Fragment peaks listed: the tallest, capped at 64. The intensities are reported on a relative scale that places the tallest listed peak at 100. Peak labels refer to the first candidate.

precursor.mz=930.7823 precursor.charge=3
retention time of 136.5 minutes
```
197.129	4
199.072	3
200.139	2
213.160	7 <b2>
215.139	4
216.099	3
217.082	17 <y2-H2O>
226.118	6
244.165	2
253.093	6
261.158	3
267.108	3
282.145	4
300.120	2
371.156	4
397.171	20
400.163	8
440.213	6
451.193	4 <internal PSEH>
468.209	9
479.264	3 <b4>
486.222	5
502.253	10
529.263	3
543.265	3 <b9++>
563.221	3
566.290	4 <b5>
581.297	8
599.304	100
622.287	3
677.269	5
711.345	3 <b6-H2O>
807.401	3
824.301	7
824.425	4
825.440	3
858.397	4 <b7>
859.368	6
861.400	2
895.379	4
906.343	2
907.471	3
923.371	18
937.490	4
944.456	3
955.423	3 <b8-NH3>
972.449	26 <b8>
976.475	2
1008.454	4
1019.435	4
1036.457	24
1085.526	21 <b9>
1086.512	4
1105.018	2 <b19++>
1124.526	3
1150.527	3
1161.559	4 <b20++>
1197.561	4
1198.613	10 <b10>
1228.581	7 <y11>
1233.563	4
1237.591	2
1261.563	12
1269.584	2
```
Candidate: IVEHSYENILYSNPSEHPVLFSES, probability 90%
Modifications: none
Chemical formula: C126H184N30O42
Explained intensity: 25%
Backbone bonds with an ion: 10 of 23
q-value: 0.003
Species: Caenorhabditis elegans
Measured neutral mass: 2789.325 Da
Specificity: one end was not made by the enzyme
Order taken from the database: I1-V2, E3-H4, Y6-E7, Y11-N13, P14-V19, F21-S24

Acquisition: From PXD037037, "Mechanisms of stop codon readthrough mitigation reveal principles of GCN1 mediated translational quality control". The study covers Caenorhabditis elegans and Homo sapiens. The digest was prepared with trypsin. Instrument: Q Exactive HF; fragmentation: HCD.